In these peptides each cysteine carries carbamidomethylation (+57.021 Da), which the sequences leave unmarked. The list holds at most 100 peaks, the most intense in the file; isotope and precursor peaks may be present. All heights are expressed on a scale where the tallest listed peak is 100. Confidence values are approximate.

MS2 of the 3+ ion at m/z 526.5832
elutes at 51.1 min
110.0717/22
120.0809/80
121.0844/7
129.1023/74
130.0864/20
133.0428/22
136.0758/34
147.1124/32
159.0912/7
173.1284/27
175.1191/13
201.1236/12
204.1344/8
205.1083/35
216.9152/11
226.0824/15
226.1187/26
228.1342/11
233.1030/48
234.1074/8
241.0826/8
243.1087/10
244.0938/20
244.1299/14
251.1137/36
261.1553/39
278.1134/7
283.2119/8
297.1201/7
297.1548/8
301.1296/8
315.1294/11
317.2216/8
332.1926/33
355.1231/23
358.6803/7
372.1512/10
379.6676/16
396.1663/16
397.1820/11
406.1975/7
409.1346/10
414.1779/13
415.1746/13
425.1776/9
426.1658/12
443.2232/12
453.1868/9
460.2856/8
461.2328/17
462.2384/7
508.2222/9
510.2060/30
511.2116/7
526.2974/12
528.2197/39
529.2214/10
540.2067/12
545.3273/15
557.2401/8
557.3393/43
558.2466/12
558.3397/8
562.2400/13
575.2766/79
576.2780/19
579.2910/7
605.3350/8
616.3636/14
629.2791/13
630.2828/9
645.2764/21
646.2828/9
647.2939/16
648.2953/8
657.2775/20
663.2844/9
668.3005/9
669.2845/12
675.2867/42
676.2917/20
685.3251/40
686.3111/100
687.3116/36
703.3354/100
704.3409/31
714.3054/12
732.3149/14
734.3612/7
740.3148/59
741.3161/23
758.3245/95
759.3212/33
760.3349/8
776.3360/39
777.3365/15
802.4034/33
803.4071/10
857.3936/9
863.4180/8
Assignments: y1 = 147.1124; y2 = 261.1553; y3 = 332.1926; y4 = 461.2328; y5 = 575.2766; y6 = 703.3354; y7 = 802.4034; b2 = 251.1137; b3 = 414.1779; b5 = 528.2197; b6 = 675.2867; b7 = 776.3360; y1-H2O = 129.1023; y1-NH3 = 130.0864; y2-NH3 = 244.1299; y4-H2O = 443.2232; y5-NH3 = 558.2466; y6-H2O = 685.3251; y6-NH3 = 686.3111; b2-H2O = 233.1030; b3-H2O = 396.1663; b4-H2O = 453.1868; b5-H2O = 510.2060; b6-H2O = 657.2775; b7-H2O = 758.3245; b7-H2O 2+ = 379.6676; b8-H2O = 857.3936; a6 = 647.2939; internal-TV-CO = 173.1284; internal-TV = 201.1236; internal-NE-H2O = 226.0824; internal-VQ = 228.1342; internal-QN = 243.1087; internal-NE = 244.0938; internal-YGG = 278.1134; internal-NEA-H2O = 297.1201; internal-HY = 301.1296; internal-NEA = 315.1294; internal-QNE = 372.1512; internal-HYGG = 415.1746; imm H = 110.0717; imm F = 120.0809; imm Y = 136.0758; imm F M+1 = 121.0844; b2-H2O M+1 = 234.1074; y4 M+1 = 462.2384; b5-H2O M+1 = 511.2116; b5 M+1 = 529.2214; y5 M+1 = 576.2780; a6 M+1 = 648.2953; b6 M+1 = 676.2917; y6-NH3 M+1 = 687.3116; y6 M+1 = 704.3409; b7-H2O M+1 = 759.3212; b7 M+1 = 777.3365; y7 M+1 = 803.4071
Proposed peptides:
#1 [Acetyl]-AHYGGFTVQNEANK (prob. 0.85)
Theoretical neutral mass: 1576.7270 Da
Error: +0.5 ppm
Share of listed intensity explained: 72%
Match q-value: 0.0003
Protein match: Fibrinogen beta chain (FGB, P02675)
Organism: Homo sapiens
Precursor neutral mass: 1576.728 Da

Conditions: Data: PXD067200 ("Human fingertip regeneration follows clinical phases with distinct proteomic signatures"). Sample organism: Homo sapiens. Conditions of this sample: material: wound fluid; clinical group: fingertip amputation wound; treatment: silicone finger cap. Digested with trypsin. Mass spectrometer used: Q Exactive HF.